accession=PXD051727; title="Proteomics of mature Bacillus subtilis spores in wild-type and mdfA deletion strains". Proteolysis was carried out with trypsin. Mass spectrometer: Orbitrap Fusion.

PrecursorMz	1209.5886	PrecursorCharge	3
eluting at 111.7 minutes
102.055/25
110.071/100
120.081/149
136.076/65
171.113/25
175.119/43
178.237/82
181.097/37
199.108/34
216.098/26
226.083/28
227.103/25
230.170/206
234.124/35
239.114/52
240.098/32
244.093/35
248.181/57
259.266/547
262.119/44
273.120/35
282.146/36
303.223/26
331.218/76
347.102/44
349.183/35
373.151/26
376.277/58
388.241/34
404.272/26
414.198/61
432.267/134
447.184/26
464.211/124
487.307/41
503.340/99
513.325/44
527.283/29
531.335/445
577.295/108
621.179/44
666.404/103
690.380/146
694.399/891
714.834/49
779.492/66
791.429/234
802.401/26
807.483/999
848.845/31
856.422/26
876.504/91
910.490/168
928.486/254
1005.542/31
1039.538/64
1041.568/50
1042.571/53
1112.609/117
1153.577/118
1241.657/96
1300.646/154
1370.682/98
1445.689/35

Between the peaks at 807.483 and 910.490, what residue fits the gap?
The interval measures 103.007 and matches cysteine (C), residue mass 103.009.

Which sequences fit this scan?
{"(+229.16)-TTVYICENFACQQPTTNIEEAIHTLISSRD": "very high, 99%"}

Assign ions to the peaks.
{"y4": 464.211, "y5": 577.295, "y6": 690.380, "y7": 791.429, "y8": 928.486, "y9": 1041.568, "y10": 1112.609, "y11": 1241.657, "y12": 1370.682, "b1": 331.218, "b2": 432.267, "b3": 531.335, "b4": 694.399, "b5": 807.483, "b6": 910.490, "b7": 1039.538, "b8": 1153.577, "b9": 1300.646, "y2-NH3": 273.120, "y4-NH3": 447.184, "b3-H2O": 513.325, "a1": 303.223, "a2": 404.272, "a3": 503.340, "a4": 666.404, "a5": 779.492, "int(PT-CO)": 171.113, "int(PT-H2O)": 181.097, "int(PT)": 199.108, "int(TN)": 216.098, "int(EN-H2O)": 226.083, "int(NF-CO)": 234.124, "int(HT)": 239.114, "int(EN)": 244.093, "int(NF)": 262.119, "int(CEN)": 347.102, "int(PTTN)": 414.198, "int(PTTNI)": 527.283, "imm(E)": 102.055, "imm(H)": 110.071, "imm(F)": 120.081, "imm(Y)": 136.076, "cleaved tag": 230.170, "y9+i": 1042.571}

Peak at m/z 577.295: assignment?
The signal at m/z 577.295 corresponds to y5, namely the last 5 residues (ISSRD), charge 1+.

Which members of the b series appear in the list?
b1, b2, b3, b4, b5, b6, b7, b8 and b9.

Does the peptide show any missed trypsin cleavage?
The enzyme failed to cut after R29, giving a count of 1.